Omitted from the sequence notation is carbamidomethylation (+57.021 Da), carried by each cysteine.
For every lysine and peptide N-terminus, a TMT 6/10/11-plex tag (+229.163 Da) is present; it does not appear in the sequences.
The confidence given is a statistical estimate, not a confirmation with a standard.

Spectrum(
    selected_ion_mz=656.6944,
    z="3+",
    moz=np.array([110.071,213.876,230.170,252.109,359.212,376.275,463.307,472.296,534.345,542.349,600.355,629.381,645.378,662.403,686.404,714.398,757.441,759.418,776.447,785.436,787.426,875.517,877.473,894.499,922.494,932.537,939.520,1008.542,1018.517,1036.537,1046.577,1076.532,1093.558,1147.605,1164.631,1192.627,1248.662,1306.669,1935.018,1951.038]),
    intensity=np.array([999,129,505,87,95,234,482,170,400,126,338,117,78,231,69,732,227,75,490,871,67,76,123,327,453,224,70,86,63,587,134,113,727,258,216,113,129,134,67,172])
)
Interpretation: ELQNAHNGVNQASK [secure, 99%]
Modifications: only the fixed ones
Error: +1.2 ppm
Intensity explained: 88%
Cleavages seen: 13 of 13
Source protein: Suprabasin (SBSN, Q6UWP8)
Residues: 526-539
Protein's organism: Homo sapiens
Measured neutral mass: 1967.061 Da
Order not shown by the fragments: none
Fragment ions: {"110.071": "imm. H", "230.170": "whole tag", "252.109": "int(HN)", "359.212": "b1", "376.275": "y1", "463.307": "y2", "472.296": "b2", "534.345": "y3", "600.355": "b3", "645.378": "y4-NH3", "662.403": "y4", "686.404": "a4", "714.398": "b4", "757.441": "a5", "759.418": "y5-NH3", "776.447": "y5", "785.436": "b5", "875.517": "y6", "894.499": "a6", "922.494": "b6", "932.537": "y7", "1008.542": "a7", "1018.517": "b7-H2O", "1036.537": "b7", "1046.577": "y8", "1076.532": "b8-NH3", "1093.558": "b8", "1164.631": "a9", "1192.627": "b9", "1306.669": "b10"}

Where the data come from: Material from Homo sapiens was analysed. Sample conditions: material: esophageal biopsy; multiplexed: Barrett's esophagus, paired adjacent normal and non-Barrett's control biopsies. Peptides were generated by digestion with trypsin. Instrument = Q Exactive HF-X. The software merged each recognised isotope cluster into one peak at charge 1.